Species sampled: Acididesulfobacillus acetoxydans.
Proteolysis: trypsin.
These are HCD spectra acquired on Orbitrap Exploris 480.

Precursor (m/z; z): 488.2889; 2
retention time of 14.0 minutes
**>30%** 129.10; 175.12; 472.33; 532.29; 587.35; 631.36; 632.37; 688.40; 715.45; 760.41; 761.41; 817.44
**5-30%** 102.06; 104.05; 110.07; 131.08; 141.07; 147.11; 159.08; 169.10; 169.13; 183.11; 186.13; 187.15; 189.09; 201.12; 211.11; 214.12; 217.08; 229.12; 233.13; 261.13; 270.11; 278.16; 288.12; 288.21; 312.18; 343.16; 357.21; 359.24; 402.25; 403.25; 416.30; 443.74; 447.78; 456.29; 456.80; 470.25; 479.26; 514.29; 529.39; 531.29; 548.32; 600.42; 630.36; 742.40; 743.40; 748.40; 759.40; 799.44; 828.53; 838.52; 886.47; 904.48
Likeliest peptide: M[Oxidation]LDAILKR (90%)
Mods: oxidation on M1
Chemical formula: C42H78N12O12S
Monoisotopic mass: 974.5583 Da
Mass error: +5.1 ppm
Bonds covered: 6 of 7
Protein match: Nitroreductase family (DEACI_1603, A0A8S0X4P0)
Location: 1-8
Marked peaks: 175.12 = y(1)+ | 416.30 = y(3)+ | 529.39 = y(4)+ | 600.42 = y(5)+ | 715.45 = y(6)+ | 828.53 = y(7)+ | 261.13 = b(2)+ | 233.13 = a(2)+ | 456.29 = parent-CH4SO++ | 104.05 = M immonium